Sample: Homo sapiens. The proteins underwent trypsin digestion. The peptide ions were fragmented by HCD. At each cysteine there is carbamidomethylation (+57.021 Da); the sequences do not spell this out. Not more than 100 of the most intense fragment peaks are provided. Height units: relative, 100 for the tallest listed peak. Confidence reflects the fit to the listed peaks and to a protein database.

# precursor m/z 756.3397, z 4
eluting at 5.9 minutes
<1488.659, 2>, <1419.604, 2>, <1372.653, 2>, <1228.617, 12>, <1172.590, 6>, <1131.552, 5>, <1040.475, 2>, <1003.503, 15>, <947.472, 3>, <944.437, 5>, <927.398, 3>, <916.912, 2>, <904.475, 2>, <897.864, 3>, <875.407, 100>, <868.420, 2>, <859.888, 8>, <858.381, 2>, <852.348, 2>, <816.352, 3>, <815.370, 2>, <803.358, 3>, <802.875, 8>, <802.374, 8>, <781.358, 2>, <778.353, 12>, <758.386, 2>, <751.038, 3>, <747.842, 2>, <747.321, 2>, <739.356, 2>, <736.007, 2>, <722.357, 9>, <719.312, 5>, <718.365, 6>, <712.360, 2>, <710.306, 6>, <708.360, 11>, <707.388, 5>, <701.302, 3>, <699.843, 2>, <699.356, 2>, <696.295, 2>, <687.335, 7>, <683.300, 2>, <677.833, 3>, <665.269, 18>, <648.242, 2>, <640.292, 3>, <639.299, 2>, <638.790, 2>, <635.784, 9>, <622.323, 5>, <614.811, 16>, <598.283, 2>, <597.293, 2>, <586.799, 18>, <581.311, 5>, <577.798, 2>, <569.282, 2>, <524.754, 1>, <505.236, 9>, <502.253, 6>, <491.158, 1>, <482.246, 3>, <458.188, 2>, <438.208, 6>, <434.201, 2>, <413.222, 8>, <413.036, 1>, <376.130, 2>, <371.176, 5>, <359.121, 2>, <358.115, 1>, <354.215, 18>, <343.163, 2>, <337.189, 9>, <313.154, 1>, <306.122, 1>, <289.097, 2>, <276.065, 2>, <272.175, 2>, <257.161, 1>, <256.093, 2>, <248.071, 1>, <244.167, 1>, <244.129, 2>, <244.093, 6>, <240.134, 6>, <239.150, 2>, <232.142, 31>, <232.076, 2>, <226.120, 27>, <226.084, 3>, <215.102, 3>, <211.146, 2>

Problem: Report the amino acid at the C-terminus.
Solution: Arginine, i.e. R.

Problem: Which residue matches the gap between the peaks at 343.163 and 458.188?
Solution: A difference of 115.025 is observed; it matches aspartate (D), residue mass 115.027.

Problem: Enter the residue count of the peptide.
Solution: Residue count: 27.

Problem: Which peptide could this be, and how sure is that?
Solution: VDQDKDKDCSLDCAGSPQKPLCASDGR, 0.99

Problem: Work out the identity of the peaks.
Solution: 875.407 y8, 232.142 y2, 226.120 PQ internal, 354.215 PQK internal, 665.269 y6, 614.811 y11++, 1003.503 y9, 1228.617 y11, 778.353 y7, 722.357 y14++, 505.236 y5, 802.875 y15++ isotope, 859.888 y16++, 802.374 y15++, 710.306 b12++, 244.093 DQ internal, 502.253 y9++, 438.208 y8++, 944.437 b8, 371.176 PLC internal, 1131.552 y10, 701.302 b6, 927.398 b8-NH3, 677.833 y13-H2O++, 897.864 b16++, 640.292 y18+++, 215.102 b2, 1419.604 b12, 458.188 b4, 434.201 y4, 276.065 DC internal, 232.076 CA internal, 244.129 DK internal, 1372.653 y13, 683.300 b6-H2O, 858.381 y8-NH3, 359.121 DQD internal, 376.130 CAGS internal, 648.242 y6-NH3, 289.097 CAG internal, 343.163 b3, 211.146 PL internal, 248.071 CS internal, 313.154 SPQ internal, 257.161 QK internal